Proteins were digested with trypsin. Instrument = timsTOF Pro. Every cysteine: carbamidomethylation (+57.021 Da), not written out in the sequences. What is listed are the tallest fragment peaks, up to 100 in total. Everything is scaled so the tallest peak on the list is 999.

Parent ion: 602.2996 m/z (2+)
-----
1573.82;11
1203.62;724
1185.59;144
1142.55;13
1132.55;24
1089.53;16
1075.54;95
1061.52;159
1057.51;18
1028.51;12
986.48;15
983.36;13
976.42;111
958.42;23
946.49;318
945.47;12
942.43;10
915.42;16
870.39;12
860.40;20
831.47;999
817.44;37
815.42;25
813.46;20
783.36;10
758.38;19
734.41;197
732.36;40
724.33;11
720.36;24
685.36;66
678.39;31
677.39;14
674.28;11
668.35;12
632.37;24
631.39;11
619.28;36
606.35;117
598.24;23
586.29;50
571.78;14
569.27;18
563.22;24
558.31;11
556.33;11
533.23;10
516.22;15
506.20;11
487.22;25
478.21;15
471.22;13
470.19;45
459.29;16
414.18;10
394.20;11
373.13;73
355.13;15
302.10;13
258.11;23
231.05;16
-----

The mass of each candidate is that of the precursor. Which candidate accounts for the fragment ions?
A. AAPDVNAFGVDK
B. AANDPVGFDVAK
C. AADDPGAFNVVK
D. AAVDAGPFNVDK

C

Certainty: very strong, 99%
Fragment assignments: 459.29 y(4), 606.35 y(5) +F, 677.39 y(6) +A, 734.41 y(7) +G, 831.47 y(8) +P, 946.49 y(9) +D, 1061.52 y(10) +D, 1132.55 y(11) +A, 258.11 b(3) +AAD, 373.13 b(4) +D, 470.19 b(5) +P, 598.24 b(7) +GA, 958.42 b(10) +FNV, 355.13 b(4)-H2O, 302.10 int ADD, 586.29 int PGAFNV